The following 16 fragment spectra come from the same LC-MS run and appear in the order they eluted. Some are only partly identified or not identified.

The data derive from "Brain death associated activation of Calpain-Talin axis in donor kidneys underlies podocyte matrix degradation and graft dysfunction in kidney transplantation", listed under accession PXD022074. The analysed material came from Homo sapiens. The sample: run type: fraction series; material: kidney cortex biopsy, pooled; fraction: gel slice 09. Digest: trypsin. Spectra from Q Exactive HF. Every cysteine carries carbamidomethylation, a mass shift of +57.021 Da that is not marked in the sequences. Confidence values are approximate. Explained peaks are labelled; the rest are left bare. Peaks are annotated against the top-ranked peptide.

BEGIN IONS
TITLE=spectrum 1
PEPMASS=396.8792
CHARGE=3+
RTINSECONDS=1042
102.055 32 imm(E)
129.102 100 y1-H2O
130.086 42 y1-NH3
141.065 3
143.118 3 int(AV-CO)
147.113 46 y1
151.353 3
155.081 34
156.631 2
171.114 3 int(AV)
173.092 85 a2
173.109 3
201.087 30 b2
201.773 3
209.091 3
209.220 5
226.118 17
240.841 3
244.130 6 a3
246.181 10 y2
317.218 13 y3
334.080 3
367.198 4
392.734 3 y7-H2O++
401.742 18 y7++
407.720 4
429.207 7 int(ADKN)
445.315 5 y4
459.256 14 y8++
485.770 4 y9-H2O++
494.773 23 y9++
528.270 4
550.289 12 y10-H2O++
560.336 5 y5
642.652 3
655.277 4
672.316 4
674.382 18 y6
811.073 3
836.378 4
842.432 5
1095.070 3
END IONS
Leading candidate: AEADKNDKAVK
Probability: 99%
Calculated mass: 1187.6146 Da | Bond coverage: 9 of 10 | Precursor neutral mass: 1187.616 Da

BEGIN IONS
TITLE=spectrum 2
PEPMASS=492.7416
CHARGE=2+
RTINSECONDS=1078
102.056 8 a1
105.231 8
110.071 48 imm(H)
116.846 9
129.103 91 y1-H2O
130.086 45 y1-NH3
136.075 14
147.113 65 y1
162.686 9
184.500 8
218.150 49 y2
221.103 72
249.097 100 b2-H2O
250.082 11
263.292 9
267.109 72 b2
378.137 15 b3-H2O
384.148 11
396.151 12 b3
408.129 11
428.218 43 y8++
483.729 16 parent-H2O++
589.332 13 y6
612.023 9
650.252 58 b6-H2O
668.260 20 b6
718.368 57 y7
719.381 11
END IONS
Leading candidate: EHETNGVAK
Probability: 98%
Calculated mass: 983.4672 Da | Bond coverage: 6 of 8 | Precursor neutral mass: 983.469 Da

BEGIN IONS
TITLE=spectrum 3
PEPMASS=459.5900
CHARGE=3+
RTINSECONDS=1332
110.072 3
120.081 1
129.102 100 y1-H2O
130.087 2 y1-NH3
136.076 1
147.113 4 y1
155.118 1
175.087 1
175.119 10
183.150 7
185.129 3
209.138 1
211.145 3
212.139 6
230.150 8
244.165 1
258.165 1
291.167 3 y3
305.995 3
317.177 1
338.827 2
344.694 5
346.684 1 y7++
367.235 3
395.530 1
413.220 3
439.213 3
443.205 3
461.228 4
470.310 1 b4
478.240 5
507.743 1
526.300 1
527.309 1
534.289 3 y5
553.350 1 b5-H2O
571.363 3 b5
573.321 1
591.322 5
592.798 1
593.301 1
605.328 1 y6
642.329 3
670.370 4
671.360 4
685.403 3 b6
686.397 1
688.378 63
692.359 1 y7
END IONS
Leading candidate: IRLSTNSADKGSK
Probability: 90%
Calculated mass: 1375.7419 Da | Bond coverage: 7 of 12 | Precursor neutral mass: 1375.748 Da

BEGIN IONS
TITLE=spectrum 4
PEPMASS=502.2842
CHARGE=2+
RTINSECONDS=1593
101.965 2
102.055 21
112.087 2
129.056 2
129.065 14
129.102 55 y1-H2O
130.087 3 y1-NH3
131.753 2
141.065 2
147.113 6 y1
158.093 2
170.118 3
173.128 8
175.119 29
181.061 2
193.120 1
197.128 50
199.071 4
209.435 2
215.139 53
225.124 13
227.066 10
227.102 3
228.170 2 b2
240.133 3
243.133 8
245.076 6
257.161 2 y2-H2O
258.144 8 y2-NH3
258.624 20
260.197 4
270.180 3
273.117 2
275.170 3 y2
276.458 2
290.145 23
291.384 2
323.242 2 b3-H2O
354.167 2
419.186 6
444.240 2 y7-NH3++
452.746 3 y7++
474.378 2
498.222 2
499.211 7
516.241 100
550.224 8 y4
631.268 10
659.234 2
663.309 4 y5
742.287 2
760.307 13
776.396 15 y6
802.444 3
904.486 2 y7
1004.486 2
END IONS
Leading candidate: VKLLCDQK
Probability: 90%
Calculated mass: 1002.5532 Da | Bond coverage: 6 of 7 | Precursor neutral mass: 1002.554 Da
Further peaks fit a co-eluting peptide: EIEDPEDR, charge 2, m/z 501.72; its peaks: 175.119: y1; 243.133: b2; 290.145: y2; 419.186: y3; 516.241: y4; 631.268: y5; 760.307: y6

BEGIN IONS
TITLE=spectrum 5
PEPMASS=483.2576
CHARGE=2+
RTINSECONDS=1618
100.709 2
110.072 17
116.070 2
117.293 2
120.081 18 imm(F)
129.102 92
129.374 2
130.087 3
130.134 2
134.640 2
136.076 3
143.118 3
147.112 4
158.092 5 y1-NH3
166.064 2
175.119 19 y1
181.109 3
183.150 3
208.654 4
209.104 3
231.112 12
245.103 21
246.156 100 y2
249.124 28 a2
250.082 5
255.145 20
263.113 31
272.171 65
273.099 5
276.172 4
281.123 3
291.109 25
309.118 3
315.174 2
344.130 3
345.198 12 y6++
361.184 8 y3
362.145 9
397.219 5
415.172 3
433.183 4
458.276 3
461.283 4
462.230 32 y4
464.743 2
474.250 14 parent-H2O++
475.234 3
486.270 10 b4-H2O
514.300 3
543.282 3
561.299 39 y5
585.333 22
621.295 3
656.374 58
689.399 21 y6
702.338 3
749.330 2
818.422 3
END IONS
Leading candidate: EFKVTDAR
Probability: 99%
Calculated mass: 964.4978 Da | Bond coverage: 6 of 7 | Precursor neutral mass: 964.501 Da

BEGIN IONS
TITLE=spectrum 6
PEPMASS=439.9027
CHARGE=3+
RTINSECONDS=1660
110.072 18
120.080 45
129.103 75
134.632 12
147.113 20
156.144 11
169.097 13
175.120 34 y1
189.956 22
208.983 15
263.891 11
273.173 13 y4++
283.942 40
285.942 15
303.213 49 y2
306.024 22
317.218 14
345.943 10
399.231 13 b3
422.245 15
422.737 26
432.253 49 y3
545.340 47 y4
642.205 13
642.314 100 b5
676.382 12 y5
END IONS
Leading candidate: RIEQDMLEKR
Probability: 99%
Calculated mass: 1316.6871 Da | Bond coverage: 6 of 9 | Precursor neutral mass: 1316.686 Da

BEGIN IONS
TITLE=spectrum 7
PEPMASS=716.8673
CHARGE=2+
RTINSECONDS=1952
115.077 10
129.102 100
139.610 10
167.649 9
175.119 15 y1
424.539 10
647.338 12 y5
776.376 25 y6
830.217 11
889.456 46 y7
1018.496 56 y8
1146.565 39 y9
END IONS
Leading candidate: ASKQELETELER
Probability: 99%
Calculated mass: 1431.7205 Da | Bond coverage: 6 of 11 | Precursor neutral mass: 1431.720 Da

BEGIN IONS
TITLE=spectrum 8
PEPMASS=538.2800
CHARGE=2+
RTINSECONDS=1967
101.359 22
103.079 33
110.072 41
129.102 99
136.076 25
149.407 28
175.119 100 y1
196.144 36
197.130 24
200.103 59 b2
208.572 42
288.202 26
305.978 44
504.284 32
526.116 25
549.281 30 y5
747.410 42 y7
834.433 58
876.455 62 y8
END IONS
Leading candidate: AQEVVMSGVR
Probability: 90%
Calculated mass: 1074.5492 Da | Bond coverage: 4 of 9 | Precursor neutral mass: 1074.545 Da

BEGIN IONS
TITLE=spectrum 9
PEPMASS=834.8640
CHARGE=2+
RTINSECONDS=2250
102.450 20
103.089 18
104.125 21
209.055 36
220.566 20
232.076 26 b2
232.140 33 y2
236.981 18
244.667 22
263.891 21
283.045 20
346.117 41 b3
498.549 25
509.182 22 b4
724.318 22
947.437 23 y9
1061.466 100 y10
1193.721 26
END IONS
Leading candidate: CANYVNGNMENAVGR
Probability: 90%
Calculated mass: 1667.7144 Da | Bond coverage: 6 of 14 | Precursor neutral mass: 1667.713 Da

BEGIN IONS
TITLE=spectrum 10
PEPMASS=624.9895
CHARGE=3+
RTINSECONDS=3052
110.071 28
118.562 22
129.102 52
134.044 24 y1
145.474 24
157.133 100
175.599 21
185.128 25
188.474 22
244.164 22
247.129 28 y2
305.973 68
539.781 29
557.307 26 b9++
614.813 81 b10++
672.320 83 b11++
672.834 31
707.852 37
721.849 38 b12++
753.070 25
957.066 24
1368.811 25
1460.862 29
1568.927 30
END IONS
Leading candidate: SRIEQKEELDDVIALD
Probability: 90%
Calculated mass: 1871.9476 Da | Bond coverage: 6 of 15 | Precursor neutral mass: 1871.947 Da

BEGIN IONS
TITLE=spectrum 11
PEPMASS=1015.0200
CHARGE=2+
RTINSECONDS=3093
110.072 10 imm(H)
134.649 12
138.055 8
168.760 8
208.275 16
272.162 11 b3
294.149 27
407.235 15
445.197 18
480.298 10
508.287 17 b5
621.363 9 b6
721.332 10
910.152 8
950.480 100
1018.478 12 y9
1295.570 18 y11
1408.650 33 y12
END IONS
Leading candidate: SAIVHLINYQDDAELATR
Probability: 90%
Calculated mass: 2028.0276 Da | Bond coverage: 5 of 17 | Precursor neutral mass: 2028.025 Da

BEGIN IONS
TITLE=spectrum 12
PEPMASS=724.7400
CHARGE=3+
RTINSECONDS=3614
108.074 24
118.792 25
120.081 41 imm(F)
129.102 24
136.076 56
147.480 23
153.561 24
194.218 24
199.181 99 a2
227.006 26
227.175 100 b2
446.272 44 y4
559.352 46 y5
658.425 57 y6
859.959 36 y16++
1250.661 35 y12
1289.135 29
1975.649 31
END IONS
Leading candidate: ILLNPQDKDGSFSVVITGLR
Probability: 90%
Calculated mass: 2171.1950 Da | Bond coverage: 6 of 19 | Precursor neutral mass: 2171.198 Da

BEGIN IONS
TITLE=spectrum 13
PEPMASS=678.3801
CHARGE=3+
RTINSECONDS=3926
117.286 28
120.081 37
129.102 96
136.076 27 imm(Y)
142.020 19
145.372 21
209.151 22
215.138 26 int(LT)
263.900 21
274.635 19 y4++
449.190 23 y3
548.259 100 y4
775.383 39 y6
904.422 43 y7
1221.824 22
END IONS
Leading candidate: YKQIVLTGILEQVVNCR
Probability: 90%
Calculated mass: 2032.1139 Da | Bond coverage: 4 of 16 | Precursor neutral mass: 2032.118 Da

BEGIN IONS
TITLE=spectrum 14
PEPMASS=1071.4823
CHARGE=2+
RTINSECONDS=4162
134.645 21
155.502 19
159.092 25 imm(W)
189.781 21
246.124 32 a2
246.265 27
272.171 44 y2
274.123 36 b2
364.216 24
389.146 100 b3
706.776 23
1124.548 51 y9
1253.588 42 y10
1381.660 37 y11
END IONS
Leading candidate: CLDWWQEGPMYQIYPR
Probability: 90%
Calculated mass: 2140.9499 Da | Bond coverage: 6 of 15 | Precursor neutral mass: 2140.950 Da

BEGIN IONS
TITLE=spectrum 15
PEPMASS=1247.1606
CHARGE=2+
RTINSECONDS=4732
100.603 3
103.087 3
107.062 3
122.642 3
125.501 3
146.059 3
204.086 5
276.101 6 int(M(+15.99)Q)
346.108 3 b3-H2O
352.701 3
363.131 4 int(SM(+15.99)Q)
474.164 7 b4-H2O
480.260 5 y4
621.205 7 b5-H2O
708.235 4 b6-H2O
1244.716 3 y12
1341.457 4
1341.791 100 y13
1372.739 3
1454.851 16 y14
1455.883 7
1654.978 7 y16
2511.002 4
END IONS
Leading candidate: ESM(+15.99)QM(+15.99)SLSLLPPTALVGLITFGR
Probability: 60%
Lower-ranked matches: anything else, probability 40%
Precursor neutral mass: 2492.307 Da

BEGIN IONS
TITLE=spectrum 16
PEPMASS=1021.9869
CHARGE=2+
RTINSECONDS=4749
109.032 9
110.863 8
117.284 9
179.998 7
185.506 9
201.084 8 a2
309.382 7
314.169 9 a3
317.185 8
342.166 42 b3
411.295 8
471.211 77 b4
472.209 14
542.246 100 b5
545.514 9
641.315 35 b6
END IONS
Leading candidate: (+42.01)-ADLEAVLADVSYLM(+15.99)AM(+15.99)EK
Probability: 60%
Lower-ranked matches: anything else, probability 40%
Precursor neutral mass: 2041.959 Da